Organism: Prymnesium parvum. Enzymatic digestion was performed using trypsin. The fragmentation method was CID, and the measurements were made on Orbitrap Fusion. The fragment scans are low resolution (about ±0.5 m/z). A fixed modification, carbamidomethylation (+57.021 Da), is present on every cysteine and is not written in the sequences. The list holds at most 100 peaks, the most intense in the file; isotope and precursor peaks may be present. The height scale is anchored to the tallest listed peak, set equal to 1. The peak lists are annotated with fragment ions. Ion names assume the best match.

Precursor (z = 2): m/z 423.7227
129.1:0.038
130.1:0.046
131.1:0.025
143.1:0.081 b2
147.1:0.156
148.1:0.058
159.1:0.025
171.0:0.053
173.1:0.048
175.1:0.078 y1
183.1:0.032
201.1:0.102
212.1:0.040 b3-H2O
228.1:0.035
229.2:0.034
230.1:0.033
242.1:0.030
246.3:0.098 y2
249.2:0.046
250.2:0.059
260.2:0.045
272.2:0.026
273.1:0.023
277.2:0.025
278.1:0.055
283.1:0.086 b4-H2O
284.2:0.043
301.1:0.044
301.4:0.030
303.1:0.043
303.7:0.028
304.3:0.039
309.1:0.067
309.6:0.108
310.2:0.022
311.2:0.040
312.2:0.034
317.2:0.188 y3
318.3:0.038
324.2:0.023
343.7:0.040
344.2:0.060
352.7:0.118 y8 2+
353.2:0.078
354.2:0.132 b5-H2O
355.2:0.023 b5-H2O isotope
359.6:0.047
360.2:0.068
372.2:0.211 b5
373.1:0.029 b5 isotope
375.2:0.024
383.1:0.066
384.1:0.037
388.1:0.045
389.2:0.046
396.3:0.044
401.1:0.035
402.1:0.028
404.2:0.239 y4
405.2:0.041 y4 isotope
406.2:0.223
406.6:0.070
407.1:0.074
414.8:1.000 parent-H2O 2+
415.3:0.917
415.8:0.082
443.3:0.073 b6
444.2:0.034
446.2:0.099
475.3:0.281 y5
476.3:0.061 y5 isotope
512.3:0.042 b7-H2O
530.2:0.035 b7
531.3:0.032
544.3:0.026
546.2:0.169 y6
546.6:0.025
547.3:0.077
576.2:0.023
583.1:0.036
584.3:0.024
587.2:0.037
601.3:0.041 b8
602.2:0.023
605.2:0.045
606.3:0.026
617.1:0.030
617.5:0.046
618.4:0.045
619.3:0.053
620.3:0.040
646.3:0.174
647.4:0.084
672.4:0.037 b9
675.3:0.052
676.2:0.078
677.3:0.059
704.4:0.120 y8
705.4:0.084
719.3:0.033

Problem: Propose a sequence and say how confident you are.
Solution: {"AASAAASAAR": "99%"}

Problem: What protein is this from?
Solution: Uncharacterized protein (AB1Y20_005371, A0AB34J5M2), residues 74 to 83.

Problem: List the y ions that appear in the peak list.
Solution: y1, y2, y3, y4, y5, y6 and y8.